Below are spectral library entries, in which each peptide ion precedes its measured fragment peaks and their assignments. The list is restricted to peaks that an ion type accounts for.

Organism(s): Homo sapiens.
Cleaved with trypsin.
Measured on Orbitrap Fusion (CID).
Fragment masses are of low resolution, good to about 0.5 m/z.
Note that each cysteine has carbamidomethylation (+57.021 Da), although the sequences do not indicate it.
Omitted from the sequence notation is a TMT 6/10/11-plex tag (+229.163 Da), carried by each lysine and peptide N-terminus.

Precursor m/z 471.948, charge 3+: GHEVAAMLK
245.16 -> 2.2 <y2^2>
310.65 -> 4.0 <y3^2>
326.74 -> 18.6 <b4^2>
346.18 -> 2.0 <y4^2>
362.14 -> 38.0 <b5^2>
376.25 -> 62.5 <y1>
377.14 -> 10.4 <y1 iso1>
397.69 -> 100.0 <b6^2>
424.15 -> 2.2 <b2>
463.32 -> 70.8 <b7^2>
489.36 -> 44.2 <y2>
490.37 -> 13.8 <y2 iso1>
519.89 -> 46.1 <b8^2>
553.38 -> 3.2 <b3>
554.44 -> 1.4 <b3 iso1>
602.42 -> 3.4 <y3-H2O>
620.39 -> 21.3 <y3>
621.43 -> 4.8 <y3 iso1>
652.37 -> 2.4 <b4>
653.35 -> 1.2 <b4 iso1>
691.42 -> 11.4 <y4>
692.33 -> 2.2 <y4 iso1>
723.52 -> 3.4 <b5>
762.45 -> 7.3 <y5>
763.43 -> 1.9 <y5 iso1>
794.42 -> 4.1 <b6>
795.31 -> 1.1 <b6 iso1>
Probability correct: 99%

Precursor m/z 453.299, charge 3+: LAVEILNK
302.36 -> 23.1 <y3^2>
358.89 -> 7.6 <y4^2>
376.24 -> 34.8 <y1>
377.26 -> 6.7 <y1 iso1>
378.34 -> 29.2 <b5^2>
425.81 -> 3.6 <b6-H2O^2>
434.78 -> 100.0 <b6^2>
472.33 -> 2.5 <y2-H2O>
473.29 -> 12.0 <y2-NH3 or y6^2>
490.33 -> 89.3 <y2>
491.51 -> 29.4 <y2 iso1>
513.30 -> 2.1 <b3>
603.41 -> 8.8 <y3>
604.42 -> 2.0 <y3 iso1>
642.45 -> 17.3 <b4>
643.39 -> 5.2 <b4 iso1>
755.51 -> 46.9 <b5>
756.53 -> 15.6 <b5 iso1>
868.57 -> 2.5 <b6>
Probability correct: 98%

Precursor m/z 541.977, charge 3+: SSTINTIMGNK
339.68 -> 15.9 <y4^2>
376.26 -> 14.5 <y1>
377.26 -> 2.3 <y1 iso1>
396.21 -> 3.4 <y5^2>
464.64 -> 52.5 <b7-H2O^2>
473.76 -> 100.0 <b7^2>
490.29 -> 19.0 <y2>
491.32 -> 5.0 <y2 iso1>
529.34 -> 4.6 <y3-H2O>
530.44 -> 46.9 <b8-H2O^2>
535.99 -> 15.2 <parent-H2O^3>
547.34 -> 25.4 <y3>
548.32 -> 7.5 <y3 iso1>
567.85 -> 21.2 <b9^2>
618.29 -> 3.4 <b4>
619.44 -> 1.4 <b4 iso1>
661.39 -> 10.4 <y4-NH3>
662.30 -> 2.7 <y4-NH3 iso1>
678.38 -> 50.9 <y4>
679.39 -> 16.4 <y4 iso1>
732.39 -> 3.1 <b5>
791.39 -> 2.3 <y5>
946.55 -> 12.3 <b7>
947.54 -> 3.8 <b7 iso1>
Probability correct: 99%

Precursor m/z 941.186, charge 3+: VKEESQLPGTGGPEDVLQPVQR
472.95 -> 9.0 <b4^2>
499.28 -> 40.7 <y4>
500.42 -> 6.7 <y4 iso1>
516.35 -> 4.0 <b5^2>
580.35 -> 34.5 <b6^2>
627.32 -> 12.9 <y5>
636.95 -> 100.0 <b7^2>
685.39 -> 3.3 <b8^2>
740.45 -> 12.5 <y6>
741.59 -> 5.0 <y6 iso1>
764.34 -> 9.1 <b10^2>
775.61 -> 52.3 <y15^2>
793.11 -> 6.3 <b11^2>
821.59 -> 17.2 <b12^2>
839.54 -> 19.8 <y7>
840.51 -> 10.2 <y7 iso1>
926.62 -> 3.1 <b4-H2O>
954.58 -> 6.4 <y8>
955.46 -> 2.8 <y8 iso1>
992.31 -> 22.8 <b15^2>
1031.59 -> 3.0 <b5>
1032.76 -> 2.1 <b5 iso1>
1041.65 -> 15.2 <b16^2>
1098.26 -> 14.2 <b17^2>
1159.67 -> 11.2 <b6>
1160.66 -> 4.5 <b6 iso1>
1162.06 -> 25.5 <b18^2>
1180.65 -> 14.4 <y10>
1181.79 -> 6.9 <y10 iso1>
1237.80 -> 9.0 <y11>
1238.78 -> 5.7 <y11 iso1>
1247.37 -> 3.4 <y21^2>
1260.32 -> 3.8 <b20^2>
1272.78 -> 47.9 <b7>
1273.73 -> 24.9 <b7 iso1>
1294.72 -> 17.0 <y12>
1295.74 -> 14.2 <y12 iso1>
1324.41 -> 4.2 <b21^2>
1452.73 -> 2.8 <y14>
1453.76 -> 2.4 <y14 iso1>
1531.84 -> 3.3 <y15-H2O>
1549.83 -> 31.7 <y15>
1550.84 -> 26.4 <y15 iso1>
Probability correct: 99%

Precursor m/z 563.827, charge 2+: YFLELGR
175.11 -> 14.2 <y1>
328.24 -> 12.6 <y3-NH3>
345.24 -> 90.6 <y3>
393.27 -> 15.8 <b1>
540.27 -> 20.7 <b2>
541.18 -> 6.6 <b2 iso1>
554.86 -> 80.3 <parent-H2O^2>
653.45 -> 24.6 <b3>
654.39 -> 6.7 <b3 iso1>
734.48 -> 23.2 <y6>
782.47 -> 100.0 <b4>
783.49 -> 35.8 <b4 iso1>
895.48 -> 21.1 <b5>
896.62 -> 13.6 <b5 iso1>
952.50 -> 25.3 <b6>
953.52 -> 9.8 <b6 iso1>
Probability correct: 99%

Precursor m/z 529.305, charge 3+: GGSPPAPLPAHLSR
175.06 -> 10.9 <y1>
262.14 -> 4.0 <y2>
340.80 -> 69.1 <y6^2>
375.28 -> 5.0 <y3>
397.36 -> 98.4 <y7^2 or b7^2>
431.20 -> 37.0 <b3>
432.23 -> 5.7 <b3 iso1>
445.98 -> 97.5 <y8^2>
453.80 -> 42.1 <b8^2>
502.27 -> 10.2 <b9^2>
523.33 -> 11.1 <parent-H2O^3>
663.16 -> 8.0 <b12^2>
680.41 -> 100.0 <y6>
681.44 -> 25.6 <y6 iso1>
696.40 -> 88.3 <b6>
697.37 -> 20.3 <b6 iso1>
890.54 -> 42.8 <y8>
891.47 -> 16.5 <y8 iso1>
906.54 -> 19.3 <b8>
907.52 -> 9.1 <b8 iso1>
961.55 -> 6.9 <y9>
Probability correct: 99%